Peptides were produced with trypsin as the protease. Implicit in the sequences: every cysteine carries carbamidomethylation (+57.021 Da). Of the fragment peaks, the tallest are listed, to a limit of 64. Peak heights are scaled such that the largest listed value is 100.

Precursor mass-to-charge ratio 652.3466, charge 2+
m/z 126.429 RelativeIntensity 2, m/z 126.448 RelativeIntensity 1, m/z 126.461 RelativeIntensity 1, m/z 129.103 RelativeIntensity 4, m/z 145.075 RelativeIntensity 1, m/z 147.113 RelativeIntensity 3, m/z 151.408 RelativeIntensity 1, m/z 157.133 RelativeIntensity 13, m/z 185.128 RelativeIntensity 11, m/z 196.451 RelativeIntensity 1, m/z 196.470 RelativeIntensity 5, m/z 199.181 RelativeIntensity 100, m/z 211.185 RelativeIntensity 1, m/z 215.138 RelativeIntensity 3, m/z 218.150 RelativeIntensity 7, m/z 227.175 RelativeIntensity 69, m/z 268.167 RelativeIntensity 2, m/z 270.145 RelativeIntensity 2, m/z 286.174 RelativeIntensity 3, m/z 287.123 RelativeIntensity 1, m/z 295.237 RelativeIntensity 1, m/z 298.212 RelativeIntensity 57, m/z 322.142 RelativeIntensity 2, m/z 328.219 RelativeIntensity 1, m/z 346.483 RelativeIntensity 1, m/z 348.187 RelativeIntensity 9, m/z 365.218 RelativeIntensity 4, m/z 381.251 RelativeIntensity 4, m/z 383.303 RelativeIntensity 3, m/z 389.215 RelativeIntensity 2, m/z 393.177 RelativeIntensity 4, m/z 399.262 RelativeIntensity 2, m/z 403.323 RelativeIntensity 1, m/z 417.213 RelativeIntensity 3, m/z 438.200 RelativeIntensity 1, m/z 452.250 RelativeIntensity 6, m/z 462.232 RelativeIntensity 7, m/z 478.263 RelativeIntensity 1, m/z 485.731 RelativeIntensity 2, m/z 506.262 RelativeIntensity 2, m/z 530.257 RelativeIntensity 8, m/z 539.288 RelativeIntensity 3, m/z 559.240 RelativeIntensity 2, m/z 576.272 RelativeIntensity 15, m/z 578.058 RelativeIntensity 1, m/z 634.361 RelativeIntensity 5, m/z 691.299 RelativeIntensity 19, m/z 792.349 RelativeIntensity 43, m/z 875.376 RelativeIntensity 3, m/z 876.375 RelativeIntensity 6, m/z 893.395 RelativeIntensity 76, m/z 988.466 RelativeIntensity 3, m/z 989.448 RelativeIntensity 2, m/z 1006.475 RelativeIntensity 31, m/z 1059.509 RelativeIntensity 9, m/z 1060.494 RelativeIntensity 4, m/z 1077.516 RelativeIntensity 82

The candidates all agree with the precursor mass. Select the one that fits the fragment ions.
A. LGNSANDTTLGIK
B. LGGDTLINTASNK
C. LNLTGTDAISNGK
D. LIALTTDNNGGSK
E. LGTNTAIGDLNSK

Answer: D
Count of matched b and y ions: 1 for A, 2 for B, 1 for C, 11 for D and 2 for E.

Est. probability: 99%
Matched peaks: 147.113 = y1, 348.187 = y4, 462.232 = y5, 576.272 = y6, 691.299 = y7, 792.349 = y8, 893.395 = y9, 1006.475 = y10, 1077.516 = y11, 227.175 = b2, 298.212 = b3, 129.103 = y1-H2O, 875.376 = y9-H2O, 876.375 = y9-NH3, 438.200 = y9-H2O(2+), 988.466 = y10-H2O, 989.448 = y10-NH3, 1059.509 = y11-H2O, 1060.494 = y11-NH3, 530.257 = y11-H2O(2+), 199.181 = a2, 157.133 = int IA-CO, 185.128 = int IA, 215.138 = int LT, 268.167 = int ALT-H2O, 286.174 = int ALT, 399.262 = int IALT